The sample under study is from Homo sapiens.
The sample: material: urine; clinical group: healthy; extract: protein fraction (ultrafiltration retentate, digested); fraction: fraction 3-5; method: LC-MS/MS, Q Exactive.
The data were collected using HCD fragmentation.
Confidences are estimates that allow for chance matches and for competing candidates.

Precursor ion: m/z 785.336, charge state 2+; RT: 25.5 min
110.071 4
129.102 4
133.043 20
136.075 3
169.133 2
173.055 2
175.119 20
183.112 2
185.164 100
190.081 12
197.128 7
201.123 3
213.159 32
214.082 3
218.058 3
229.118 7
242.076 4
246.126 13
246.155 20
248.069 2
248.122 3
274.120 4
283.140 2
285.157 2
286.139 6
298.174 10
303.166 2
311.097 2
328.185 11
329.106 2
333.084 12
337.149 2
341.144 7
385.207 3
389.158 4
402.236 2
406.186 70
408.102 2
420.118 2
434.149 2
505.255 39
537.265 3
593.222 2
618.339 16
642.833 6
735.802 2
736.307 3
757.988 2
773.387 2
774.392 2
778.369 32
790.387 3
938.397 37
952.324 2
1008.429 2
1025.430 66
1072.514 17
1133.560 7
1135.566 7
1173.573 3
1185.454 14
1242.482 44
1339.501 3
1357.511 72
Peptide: VLDGC(+57.02)SC(+57.02)C(+57.02)LVC(+57.02)AR [confident]
Modified residues: carbamidomethylation on C5, carbamidomethylation on C7, carbamidomethylation on C8 and carbamidomethylation on C11
Elemental formula: C60H104N20O21S4
Bond coverage: 12 of 12
Protein: CCN family member 3 (CCN3, P48745)
Protein positions: 57-69
Stretches of unproven order: none
Fragment assignments:
mz,ion
185.164,a2
1357.511,y11
406.186,y3
1025.430,y8
1242.482,y10
505.255,y4
938.397,y7
778.369,y6
213.159,b2
175.119,y1
246.155,y2
133.043,immonium C(cam)
618.339,y5
1185.454,y9
246.126,internal-C(+57.02)L-CO
333.084,internal-DGC(+57.02)
328.185,b3
229.118,internal-LD
286.139,internal-LDG
274.120,internal-C(+57.02)L
389.158,y3-NH3
201.123,internal-LD-CO
736.307,y12^2+ 13C
1339.501,y11-H2O
385.207,b4
218.058,internal-GC(+57.02)
420.118,internal-DGC(+57.02)S
173.055,internal-DG
735.802,y12^2+
248.069,internal-C(+57.02)S
434.149,internal-C(+57.02)C(+57.02)L
952.324,b8
408.102,internal-C(+57.02)SC(+57.02)